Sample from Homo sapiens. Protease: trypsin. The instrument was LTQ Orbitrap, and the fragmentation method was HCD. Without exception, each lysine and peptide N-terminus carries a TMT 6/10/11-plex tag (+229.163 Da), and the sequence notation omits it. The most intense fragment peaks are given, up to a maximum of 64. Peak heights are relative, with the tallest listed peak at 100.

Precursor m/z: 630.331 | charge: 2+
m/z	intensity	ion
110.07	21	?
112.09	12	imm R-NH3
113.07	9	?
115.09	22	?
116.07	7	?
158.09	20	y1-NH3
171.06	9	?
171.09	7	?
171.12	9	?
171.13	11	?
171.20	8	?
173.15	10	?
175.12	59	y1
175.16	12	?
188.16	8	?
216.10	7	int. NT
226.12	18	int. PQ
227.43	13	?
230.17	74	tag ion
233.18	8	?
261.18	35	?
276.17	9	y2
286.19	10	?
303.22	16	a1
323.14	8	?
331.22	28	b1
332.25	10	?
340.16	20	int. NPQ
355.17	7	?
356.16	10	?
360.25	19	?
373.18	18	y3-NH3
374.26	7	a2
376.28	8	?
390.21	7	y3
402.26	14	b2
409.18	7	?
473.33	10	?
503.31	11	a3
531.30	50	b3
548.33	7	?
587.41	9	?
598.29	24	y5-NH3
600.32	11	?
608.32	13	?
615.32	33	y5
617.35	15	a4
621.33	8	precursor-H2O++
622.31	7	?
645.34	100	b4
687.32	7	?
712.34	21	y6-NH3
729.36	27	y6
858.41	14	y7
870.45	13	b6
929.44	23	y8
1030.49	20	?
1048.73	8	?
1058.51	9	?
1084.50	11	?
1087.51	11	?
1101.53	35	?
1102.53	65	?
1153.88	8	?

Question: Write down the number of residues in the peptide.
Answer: Peptide length = 9 residues.

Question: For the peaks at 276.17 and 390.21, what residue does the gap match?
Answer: Observed 114.04, residue mass 114.04, matched to asparagine (N).

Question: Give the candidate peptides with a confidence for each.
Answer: TAENPQNTR
Probability: 99%

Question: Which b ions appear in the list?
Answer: b1, b2, b3, b4 and b6.

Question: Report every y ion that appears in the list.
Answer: y1, y2, y3, y5, y6, y7 and y8.

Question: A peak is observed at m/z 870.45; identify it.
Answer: That peak, m/z 870.45, is b6: the first 6 residues (TAENPQ), charge 1+.

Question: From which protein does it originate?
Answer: HSPB1-associated protein 1 (HSPBAP1, Q96EW2), residues 297 to 305.